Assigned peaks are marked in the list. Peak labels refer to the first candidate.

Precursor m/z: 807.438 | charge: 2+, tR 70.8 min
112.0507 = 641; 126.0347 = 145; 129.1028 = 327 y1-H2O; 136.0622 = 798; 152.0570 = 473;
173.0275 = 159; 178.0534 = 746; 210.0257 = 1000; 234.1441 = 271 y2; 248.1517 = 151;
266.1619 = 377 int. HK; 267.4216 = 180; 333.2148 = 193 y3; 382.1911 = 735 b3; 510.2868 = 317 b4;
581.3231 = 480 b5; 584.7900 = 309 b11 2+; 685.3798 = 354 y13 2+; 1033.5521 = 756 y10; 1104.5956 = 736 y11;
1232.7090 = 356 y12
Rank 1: MIHKAPNTSSTIVSK
Confidence in the match: 99%
Not ruled out: none
Modified residues: none | Intensity explained: 55% | Bonds covered: 7 of 14 | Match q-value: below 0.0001 | From protein: Iron-sulfur cluster assembly SufBD family protein SAV0846 (SAV0846, Q99VF9) | Precursor neutral mass: 1612.861 Da | Order taken from the database: M1-I2, P6-T11, S14-K15

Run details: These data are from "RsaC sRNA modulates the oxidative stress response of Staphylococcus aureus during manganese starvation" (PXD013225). The sample was prepared from Staphylococcus aureus. Recorded for this sample: material: cytoplasmic proteins; method: label-free nanoLC-MS/MS. Digested with trypsin.